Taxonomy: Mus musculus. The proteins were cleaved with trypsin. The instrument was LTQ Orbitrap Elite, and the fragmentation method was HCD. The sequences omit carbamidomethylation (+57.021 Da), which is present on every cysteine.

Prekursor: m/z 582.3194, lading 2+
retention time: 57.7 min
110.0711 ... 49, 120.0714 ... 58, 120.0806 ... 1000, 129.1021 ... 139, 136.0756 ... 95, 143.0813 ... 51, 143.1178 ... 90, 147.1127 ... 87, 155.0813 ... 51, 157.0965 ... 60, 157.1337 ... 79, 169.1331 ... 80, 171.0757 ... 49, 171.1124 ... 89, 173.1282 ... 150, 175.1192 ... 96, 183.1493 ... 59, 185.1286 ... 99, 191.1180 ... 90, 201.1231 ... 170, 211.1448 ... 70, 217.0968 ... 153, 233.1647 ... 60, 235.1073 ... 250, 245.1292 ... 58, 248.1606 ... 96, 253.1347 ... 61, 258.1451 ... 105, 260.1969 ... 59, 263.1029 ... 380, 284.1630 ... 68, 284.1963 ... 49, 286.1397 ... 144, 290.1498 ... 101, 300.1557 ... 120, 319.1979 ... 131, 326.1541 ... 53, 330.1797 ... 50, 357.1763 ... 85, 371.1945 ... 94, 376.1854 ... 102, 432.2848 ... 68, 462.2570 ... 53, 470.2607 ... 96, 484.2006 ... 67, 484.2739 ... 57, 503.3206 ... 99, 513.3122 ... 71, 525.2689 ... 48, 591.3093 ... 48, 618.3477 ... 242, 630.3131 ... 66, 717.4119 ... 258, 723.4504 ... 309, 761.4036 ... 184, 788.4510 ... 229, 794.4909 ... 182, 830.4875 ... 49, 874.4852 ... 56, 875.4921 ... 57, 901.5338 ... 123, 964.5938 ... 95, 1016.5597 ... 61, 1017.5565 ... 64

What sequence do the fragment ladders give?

A neutral mass of 1162.624 Da follows from the precursor at m/z 582.3194 with charge 2+.

Stepping through the y ions from the C-terminus, beginning from water plus a proton (19.018):
y1 147.1127: +128.0949 = K
y2 248.1606: +101.0479 = T
y3 319.1979: +71.0373 = A
y4 432.2848: +113.0869 = L/I
y5 503.3206: +71.0358 = A
y6 618.3477: +115.0271 = D
y7 717.4119: +99.0642 = V
y8 788.4510: +71.0391 = A
y9 901.5338: +113.0828 = L/I
y10 1016.5597: +115.0259 = D
Last y ion to MH+: 147.07 = F

b ladder from the N-terminus, baseline proton = 1.007:
b2 263.1029: +262.0956 = a gap (could be D + F, or M + M, in either order)
b3 376.1854: +113.0825 = L/I

Matched peptide: FDLAVDALATK. Calculated mass: 1162.623 Da. Telling L from I takes more than these masses.

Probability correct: 99%
Peak identities: immonium F = 120.0806 | b2 = 263.1029 | y7 = 717.4119 | a2 = 235.1073 | y6 = 618.3477 | y8 = 788.4510 | internal AVD = 286.1397 | y1-H2O = 129.1021 | y3 = 319.1979 | y9 = 901.5338 | internal DLA = 300.1557 | b3 = 376.1854 | y5 = 503.3206 | internal LA = 185.1286 | y2 = 248.1606 | internal DALA = 371.1945 | internal AV-CO = 143.1178 | internal AV = 171.1124 | y1 = 147.1127 | internal AVDA = 357.1763 | internal LA-CO = 157.1337 | y4 = 432.2848 | y10 isotope = 1017.5565 | y10 = 1016.5597 | internal LAV = 284.1963
Probably co-isolated: SLGIAPLPLQR/2 at m/z 582.86, with y1 = 175.1192 | b2 = 201.1231 | b3 = 258.1451 | y4 = 513.3122 | y6 = 723.4504 | y7 = 794.4909 | y9 = 964.5938